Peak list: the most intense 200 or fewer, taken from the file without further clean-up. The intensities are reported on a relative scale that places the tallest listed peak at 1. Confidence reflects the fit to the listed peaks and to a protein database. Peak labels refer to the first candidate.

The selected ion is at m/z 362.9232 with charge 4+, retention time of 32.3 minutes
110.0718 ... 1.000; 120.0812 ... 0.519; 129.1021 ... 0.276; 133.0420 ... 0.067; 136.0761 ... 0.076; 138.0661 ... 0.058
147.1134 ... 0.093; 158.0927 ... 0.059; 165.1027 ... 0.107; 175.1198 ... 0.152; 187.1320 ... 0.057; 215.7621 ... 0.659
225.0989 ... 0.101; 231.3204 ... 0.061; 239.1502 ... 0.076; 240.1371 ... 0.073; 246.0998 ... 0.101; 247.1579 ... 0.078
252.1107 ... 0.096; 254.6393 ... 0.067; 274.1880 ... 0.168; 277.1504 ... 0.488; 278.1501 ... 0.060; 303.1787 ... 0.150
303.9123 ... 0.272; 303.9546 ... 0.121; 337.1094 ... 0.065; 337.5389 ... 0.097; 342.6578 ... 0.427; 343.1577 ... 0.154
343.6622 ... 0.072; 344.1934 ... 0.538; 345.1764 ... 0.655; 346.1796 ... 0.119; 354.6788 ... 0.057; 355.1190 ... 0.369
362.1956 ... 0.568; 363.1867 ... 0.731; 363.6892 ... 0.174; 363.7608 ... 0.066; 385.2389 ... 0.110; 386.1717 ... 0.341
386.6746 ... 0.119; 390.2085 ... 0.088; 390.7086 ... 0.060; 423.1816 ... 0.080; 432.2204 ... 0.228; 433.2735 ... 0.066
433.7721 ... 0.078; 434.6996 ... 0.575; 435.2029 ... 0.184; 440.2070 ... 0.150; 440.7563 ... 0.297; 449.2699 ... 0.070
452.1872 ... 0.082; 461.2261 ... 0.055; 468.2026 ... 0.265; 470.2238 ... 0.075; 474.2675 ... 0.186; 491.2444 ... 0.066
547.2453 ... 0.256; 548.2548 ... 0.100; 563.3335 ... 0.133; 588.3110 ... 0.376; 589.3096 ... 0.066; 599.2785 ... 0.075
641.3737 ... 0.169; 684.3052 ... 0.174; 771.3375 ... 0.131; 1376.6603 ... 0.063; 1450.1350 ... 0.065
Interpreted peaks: y1 at 175.1198, y3 at 303.1787, y4 at 432.2204, y5 at 547.2453, y6 at 684.3052, y6++ at 342.6578, y7 at 771.3375, y7++ at 386.1717, y8++ at 434.6996, y9++ at 491.2444, b3 at 355.1190, b4 at 468.2026, y1-NH3 at 158.0927, b3-H2O at 337.1094, a4 at 440.2070, imm H at 110.0718, imm C(cam) at 133.0420, y6++ isotope at 343.1577, y6++ 2nd isotope at 343.6622, y7++ isotope at 386.6746, y8++ isotope at 435.2029
Proposed peptide: GC(cam)HILPSHDEGAR [0.99]
Molecular formula: C59H93N21O20S
Error: +0.7 ppm
Share of listed intensity explained: 36%
Bond coverage: 9 of 12
Order not shown by the fragments: G1-H3, G11-A12

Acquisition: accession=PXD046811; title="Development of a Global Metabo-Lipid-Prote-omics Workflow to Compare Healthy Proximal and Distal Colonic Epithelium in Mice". organism=Mus musculus. Recorded for this sample: genotype: wild type; health: healthy. The digestion used trypsin. Spectra were acquired by HCD fragmentation; the instrument was Q Exactive HF-X.